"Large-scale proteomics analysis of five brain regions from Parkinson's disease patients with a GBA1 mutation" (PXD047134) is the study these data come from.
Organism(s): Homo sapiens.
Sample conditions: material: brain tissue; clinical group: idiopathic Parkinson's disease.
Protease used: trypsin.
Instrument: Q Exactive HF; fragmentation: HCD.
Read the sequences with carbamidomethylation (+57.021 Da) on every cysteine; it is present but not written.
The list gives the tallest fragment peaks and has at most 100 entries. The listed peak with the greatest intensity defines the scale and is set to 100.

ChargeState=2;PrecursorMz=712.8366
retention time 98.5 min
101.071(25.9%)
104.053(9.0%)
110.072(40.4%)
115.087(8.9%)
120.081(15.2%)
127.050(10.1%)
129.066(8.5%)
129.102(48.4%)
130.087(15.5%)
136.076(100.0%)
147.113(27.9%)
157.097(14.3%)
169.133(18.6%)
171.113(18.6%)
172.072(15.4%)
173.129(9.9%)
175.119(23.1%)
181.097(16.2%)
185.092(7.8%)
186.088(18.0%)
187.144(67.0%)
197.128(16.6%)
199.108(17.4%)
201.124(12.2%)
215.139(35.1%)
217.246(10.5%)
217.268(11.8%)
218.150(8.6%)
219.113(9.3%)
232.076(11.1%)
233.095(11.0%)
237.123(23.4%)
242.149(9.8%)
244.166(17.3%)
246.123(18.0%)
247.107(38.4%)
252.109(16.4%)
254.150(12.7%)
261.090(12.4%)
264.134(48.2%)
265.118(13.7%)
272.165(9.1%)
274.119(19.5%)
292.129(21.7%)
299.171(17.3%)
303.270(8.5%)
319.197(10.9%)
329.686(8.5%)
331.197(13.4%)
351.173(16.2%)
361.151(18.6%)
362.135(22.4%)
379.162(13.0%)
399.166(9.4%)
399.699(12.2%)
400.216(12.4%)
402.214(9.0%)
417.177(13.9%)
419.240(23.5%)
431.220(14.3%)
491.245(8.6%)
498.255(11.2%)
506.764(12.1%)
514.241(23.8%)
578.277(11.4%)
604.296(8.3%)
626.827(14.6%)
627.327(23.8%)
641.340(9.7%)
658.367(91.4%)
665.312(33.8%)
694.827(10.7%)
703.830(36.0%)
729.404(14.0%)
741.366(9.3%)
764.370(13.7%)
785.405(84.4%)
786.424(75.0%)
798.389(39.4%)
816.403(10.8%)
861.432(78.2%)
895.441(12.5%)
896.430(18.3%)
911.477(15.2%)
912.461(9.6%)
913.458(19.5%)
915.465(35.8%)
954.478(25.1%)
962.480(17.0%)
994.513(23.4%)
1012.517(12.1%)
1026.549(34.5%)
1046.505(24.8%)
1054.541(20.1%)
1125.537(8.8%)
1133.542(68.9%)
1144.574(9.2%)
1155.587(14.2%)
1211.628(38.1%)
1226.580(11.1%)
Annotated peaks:
m/z 136.076: immonium Y
m/z 658.367: y6+
m/z 786.424: y8+
m/z 1133.542: y11+
m/z 264.134: a2+
m/z 703.830: precursor-H2O++
m/z 915.465: y9+
m/z 101.071: a1+
m/z 1046.505: y10+
m/z 419.240: y3+
m/z 175.119: y1+
m/z 362.135: b3-NH3+
m/z 292.129: b2+
m/z 274.119: b2-H2O+
m/z 361.151: b3-H2O+
m/z 120.081: immonium F
m/z 729.404: y7+
m/z 379.162: b3+
m/z 641.340: y6-NH3+
m/z 104.053: immonium M
m/z 402.214: y3-NH3+
m/z 329.686: y6++
Top hit: QYSMEGAPAAPFR
Match probability: 0.99
Calculated monoisotopic mass: 1423.6554 Da | Precursor error: +2.3 ppm | Bond coverage: 8 of 12 | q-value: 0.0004 | Protein: Ras/Rap GTPase-activating protein SynGAP (SYNGAP1, Q96PV0) | Neutral mass: 1423.659 Da | Residues whose order the peaks leave open: Q1-Y2, P8-A10, P11-F12